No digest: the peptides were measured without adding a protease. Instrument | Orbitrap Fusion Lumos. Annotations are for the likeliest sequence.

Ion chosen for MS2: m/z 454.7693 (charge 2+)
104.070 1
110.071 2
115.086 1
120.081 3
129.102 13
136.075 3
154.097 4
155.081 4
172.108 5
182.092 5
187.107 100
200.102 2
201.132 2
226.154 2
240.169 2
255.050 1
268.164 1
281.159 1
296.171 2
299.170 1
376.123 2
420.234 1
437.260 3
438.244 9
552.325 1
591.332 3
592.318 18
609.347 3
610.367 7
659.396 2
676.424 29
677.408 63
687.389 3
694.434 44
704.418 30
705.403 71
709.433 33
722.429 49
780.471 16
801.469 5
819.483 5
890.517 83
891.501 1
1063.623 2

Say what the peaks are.
155.08 → internal-PG
172.11 → a_2
182.09 → b_2-H2O
187.11 → y_2
200.10 → b_2
268.16 → internal-PGL
281.16 → b_3-H2O
296.17 → b_6-H2O 2+
299.17 → b_3
437.26 → b_4-H2O
438.24 → b_4-NH3
552.33 → b_5
591.33 → b_6-H2O
592.32 → b_6-NH3
609.35 → b_6
610.37 → y_6
694.43 → a_7
704.42 → b_7-H2O
705.40 → b_7-NH3
709.43 → y_7
722.43 → b_7
780.47 → y_8
801.47 → b_8-H2O
819.48 → b_8

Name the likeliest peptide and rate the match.
  QAVRPGLPA (confident)